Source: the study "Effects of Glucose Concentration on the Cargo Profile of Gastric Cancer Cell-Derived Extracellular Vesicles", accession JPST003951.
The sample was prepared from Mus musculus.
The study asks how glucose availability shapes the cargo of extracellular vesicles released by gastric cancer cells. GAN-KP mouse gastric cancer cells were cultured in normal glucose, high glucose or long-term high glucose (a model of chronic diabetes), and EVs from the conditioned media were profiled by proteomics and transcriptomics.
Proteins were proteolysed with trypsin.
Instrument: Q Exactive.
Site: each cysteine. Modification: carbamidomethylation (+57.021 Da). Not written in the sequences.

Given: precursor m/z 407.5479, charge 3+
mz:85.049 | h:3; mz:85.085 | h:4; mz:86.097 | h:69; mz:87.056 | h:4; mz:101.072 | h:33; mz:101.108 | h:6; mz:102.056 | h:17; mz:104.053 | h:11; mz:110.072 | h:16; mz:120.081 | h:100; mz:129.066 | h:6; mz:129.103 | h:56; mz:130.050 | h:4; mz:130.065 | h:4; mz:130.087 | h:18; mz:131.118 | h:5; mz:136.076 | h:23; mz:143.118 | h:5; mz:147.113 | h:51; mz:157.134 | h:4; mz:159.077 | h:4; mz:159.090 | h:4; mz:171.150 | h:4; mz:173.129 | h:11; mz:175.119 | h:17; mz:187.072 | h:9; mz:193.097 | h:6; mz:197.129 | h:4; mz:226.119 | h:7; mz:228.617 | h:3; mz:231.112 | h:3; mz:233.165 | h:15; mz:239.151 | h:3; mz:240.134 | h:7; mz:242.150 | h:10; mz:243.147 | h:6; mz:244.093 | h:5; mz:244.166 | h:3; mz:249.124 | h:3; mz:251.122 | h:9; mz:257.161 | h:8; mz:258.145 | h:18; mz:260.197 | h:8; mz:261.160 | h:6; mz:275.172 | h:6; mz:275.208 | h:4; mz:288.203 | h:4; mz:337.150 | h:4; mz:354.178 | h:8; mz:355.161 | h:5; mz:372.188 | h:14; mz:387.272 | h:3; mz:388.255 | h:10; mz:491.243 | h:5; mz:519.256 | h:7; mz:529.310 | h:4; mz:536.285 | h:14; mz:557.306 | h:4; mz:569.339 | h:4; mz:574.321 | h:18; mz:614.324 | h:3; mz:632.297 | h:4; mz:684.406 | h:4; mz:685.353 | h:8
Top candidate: KNEFQGELQK
Confidence: confident, 99%
PTMs: none | Elemental formula: C53H85N15O18 | Protein match: Golgi membrane protein 1 (Golm1, Q91XA2) | Measured neutral mass: 1219.622 Da | Order not shown by the fragments: K1-N2, G6-E7
Peak identities: 147.113: y1+, 275.172: y2+, 388.255: y3+, 574.321: y5+, 243.147: b2+, 372.188: b3+, 519.256: b4+, 129.103: y1-H2O+, 130.087: y1-NH3+, 257.161: y2-H2O+, 258.145: y2-NH3+, 685.353: y6-NH3+, 226.119: b2-NH3+, 354.178: b3-H2O+, 355.161: b3-NH3+, 101.108: a1+, 159.077: int. GE-CO, 187.072: int. GE, 242.150: int. LQ, 244.093: int. NE, 86.097: immonium L/I, 87.056: immonium N, 101.072: immonium Q, 102.056: immonium E, 120.081: immonium F